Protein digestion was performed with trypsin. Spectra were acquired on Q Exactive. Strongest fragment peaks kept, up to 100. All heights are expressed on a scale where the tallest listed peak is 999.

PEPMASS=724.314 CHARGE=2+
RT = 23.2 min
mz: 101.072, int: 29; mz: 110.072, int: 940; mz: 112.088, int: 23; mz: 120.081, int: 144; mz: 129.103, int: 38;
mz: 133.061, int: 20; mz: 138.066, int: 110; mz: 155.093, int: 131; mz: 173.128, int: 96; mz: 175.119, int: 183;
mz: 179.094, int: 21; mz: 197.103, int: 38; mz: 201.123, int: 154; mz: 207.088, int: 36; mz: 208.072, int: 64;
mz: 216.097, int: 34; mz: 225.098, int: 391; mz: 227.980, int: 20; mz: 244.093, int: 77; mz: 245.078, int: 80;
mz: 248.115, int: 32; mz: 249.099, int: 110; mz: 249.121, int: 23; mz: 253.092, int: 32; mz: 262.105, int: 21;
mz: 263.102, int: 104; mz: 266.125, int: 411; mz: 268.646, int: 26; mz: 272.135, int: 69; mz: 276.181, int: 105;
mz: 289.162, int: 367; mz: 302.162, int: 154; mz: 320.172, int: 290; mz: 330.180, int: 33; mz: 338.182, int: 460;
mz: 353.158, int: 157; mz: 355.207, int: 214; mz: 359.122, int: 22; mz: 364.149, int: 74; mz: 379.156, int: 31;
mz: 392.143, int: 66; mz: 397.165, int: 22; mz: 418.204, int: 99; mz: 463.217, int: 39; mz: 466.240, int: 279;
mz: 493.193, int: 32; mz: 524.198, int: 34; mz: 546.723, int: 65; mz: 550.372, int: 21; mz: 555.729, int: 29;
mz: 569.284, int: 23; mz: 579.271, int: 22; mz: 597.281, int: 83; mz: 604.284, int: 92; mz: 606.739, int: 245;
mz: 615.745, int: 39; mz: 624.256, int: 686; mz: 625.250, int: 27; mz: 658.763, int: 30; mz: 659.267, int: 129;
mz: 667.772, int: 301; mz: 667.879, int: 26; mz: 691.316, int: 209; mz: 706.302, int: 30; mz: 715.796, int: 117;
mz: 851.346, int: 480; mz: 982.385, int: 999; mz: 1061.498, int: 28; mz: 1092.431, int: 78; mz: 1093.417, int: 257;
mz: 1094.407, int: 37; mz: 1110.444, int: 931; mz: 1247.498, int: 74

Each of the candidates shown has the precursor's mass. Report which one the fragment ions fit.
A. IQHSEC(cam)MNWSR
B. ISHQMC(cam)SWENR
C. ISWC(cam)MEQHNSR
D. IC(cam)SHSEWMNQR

Answer: B (ISHQMC(cam)SWENR).

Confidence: 0.99
Fragment ions: 175.119 (y1) | 289.162 (y2) | 418.204 (y3) | 604.284 (y4) | 691.316 (y5) | 851.346 (y6) | 982.385 (y7) | 1110.444 (y8) | 555.729 (y8++) | 1247.498 (y9) | 624.256 (y9++) | 667.772 (y10++) | 201.123 (b2) | 338.182 (b3) | 466.240 (b4) | 597.281 (b5) | 379.156 (b6++) | 272.135 (y2-NH3) | 1092.431 (y8-H2O) | 1093.417 (y8-NH3) | 546.723 (y8-H2O++) | 615.745 (y9-NH3++) | 658.763 (y10-H2O++) | 320.172 (b3-H2O) | 579.271 (b5-H2O) | 173.128 (a2) | 569.284 (a5) | 715.796 (prec-NH3++) | 197.103 (internal SH-CO) | 207.088 (internal SH-H2O) | 216.097 (internal EN-CO) | 225.098 (internal SH) | 244.093 (internal EN) | 266.125 (internal HQ) | 353.158 (internal SHQ) | 397.165 (internal HQM) | 101.072 (imm(Q)) | 110.072 (imm(H)) | 112.088 (imm(R-NH3))